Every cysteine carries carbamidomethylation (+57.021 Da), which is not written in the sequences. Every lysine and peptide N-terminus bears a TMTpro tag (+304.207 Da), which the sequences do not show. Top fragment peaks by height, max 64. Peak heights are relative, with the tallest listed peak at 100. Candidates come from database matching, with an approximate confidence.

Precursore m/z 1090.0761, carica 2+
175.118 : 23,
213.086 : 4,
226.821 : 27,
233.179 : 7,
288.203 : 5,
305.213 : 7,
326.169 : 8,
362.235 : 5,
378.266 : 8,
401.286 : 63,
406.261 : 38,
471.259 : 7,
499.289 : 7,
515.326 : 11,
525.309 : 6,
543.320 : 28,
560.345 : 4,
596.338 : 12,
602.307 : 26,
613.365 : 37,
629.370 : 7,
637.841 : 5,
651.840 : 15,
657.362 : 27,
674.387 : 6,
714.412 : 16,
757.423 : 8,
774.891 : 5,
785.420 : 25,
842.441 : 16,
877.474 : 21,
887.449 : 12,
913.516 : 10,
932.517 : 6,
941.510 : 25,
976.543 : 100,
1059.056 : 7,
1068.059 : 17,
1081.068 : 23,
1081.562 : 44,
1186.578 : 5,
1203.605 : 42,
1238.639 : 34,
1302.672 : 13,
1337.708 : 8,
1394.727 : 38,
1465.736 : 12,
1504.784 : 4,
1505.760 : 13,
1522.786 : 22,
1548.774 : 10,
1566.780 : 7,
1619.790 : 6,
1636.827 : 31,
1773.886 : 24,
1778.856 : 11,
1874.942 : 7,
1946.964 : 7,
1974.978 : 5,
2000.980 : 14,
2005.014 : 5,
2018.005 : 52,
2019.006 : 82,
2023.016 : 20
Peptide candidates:
1) THNQGVFDVYTPDILR - 99%
Chemical formula: C92[13C]7H152N24[15N]2O29
Mass error: -0.8 ppm
Backbone bonds with an ion: 13 of 15
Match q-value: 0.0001
Interpreted peaks: 175.118 y1, 213.086 int PD, 288.203 y2, 305.213 intact tag, 326.169 int PDI, 378.266 a1, 401.286 y3, 406.261 b1, 499.289 y4-NH3, 515.326 a2, 525.309 b2-H2O, 543.320 b2, 596.338 y5-NH3, 602.307 b8^2, 613.365 y5, 629.370 a3, 651.840 b9^2, 657.362 b3, 714.412 y6, 757.423 a4, 774.891 b11-H2O^2, 785.420 b4, 842.441 b5, 877.474 y7, 887.449 y15^2, 913.516 a6, 941.510 b6, 976.543 y8, 1081.068 precursor-H2O^2, 1081.562 precursor-NH3^2, 1186.578 b8-NH3, 1203.605 b8, 1238.639 y10, 1302.672 b9, 1337.708 y11, 1394.727 y12, 1465.736 b10, 1504.784 y13-H2O, 1505.760 y13-NH3, 1522.786 y13, 1548.774 b11-H2O, 1566.780 b11, 1619.790 y14-NH3, 1636.827 y14, 1773.886 y15, 1778.856 b13, 2005.014 b15

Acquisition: Proteins were digested with trypsin. For these measurements the instrument was Orbitrap Fusion Lumos.